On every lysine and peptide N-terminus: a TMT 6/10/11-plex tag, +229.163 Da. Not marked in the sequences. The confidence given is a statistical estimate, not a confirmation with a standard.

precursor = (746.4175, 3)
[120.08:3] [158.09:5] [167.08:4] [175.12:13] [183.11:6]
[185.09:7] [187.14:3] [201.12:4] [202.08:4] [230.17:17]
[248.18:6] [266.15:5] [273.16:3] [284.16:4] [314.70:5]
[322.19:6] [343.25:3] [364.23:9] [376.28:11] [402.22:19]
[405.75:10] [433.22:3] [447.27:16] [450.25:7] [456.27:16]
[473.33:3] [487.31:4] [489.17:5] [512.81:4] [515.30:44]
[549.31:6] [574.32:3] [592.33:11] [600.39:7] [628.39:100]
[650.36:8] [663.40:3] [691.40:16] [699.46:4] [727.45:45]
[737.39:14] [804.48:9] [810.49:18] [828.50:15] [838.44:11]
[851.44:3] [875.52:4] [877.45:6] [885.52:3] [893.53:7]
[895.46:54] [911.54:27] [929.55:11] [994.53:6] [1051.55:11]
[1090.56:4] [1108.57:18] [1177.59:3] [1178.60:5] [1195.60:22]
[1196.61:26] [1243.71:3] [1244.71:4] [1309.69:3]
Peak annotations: 628.39 [b4], 895.46 [y8], 727.45 [b5], 515.30 [b3], 911.54 [b7-H2O], 1196.61 [y12 iso1], 1195.60 [y12], 402.22 [b2], 1108.57 [y11], 810.49 [b6-H2O], 230.17 [intact tag], 828.50 [b6], 737.39 [y6], 175.12 [y1], 1051.55 [y10], 838.44 [y7], 929.55 [b7], 650.36 [y5], 600.39 [a4], 450.25 [y3], 994.53 [y9], 877.45 [y8-H2O], 549.31 [y4], 183.11 [int. VT-H2O], 322.19 [y2], 158.09 [y1-NH3], 1244.71 [b11 iso1], 202.08 [int. SGG], 201.12 [int. VT], 487.31 [a3], 699.46 [a5], 1090.56 [y11-H2O], 120.08 [immonium F], 1243.71 [b11], 1177.59 [y12-H2O], 433.22 [y3-NH3]
Call: GDIIVTTLSGGVGTSTVQFR - 99%
Chemical formula: C95[13C]4H166N25[15N]O32; Calculated monoisotopic mass: 2236.2266 Da; Share of listed intensity explained: 75%; Bonds covered: 18 of 19; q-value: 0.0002; From protein: Exocyst complex component 2 (Sec5, Q9VQQ9); Precursor neutral mass: 2236.231 Da; Stretches of unproven order: G1-D2

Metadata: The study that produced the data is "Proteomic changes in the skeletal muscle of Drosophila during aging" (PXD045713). Biological source: Drosophila melanogaster. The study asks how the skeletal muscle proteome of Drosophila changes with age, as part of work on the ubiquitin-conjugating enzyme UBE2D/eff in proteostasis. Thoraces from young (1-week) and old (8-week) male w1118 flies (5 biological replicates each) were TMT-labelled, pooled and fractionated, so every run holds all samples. The sample: run type: fraction series; strain: w1118; material: thorax (skeletal muscle), male; mixed conditions: age 1 week and 8 weeks; fraction: 9. Digestion enzyme: trypsin. Setup: Orbitrap Fusion, HCD.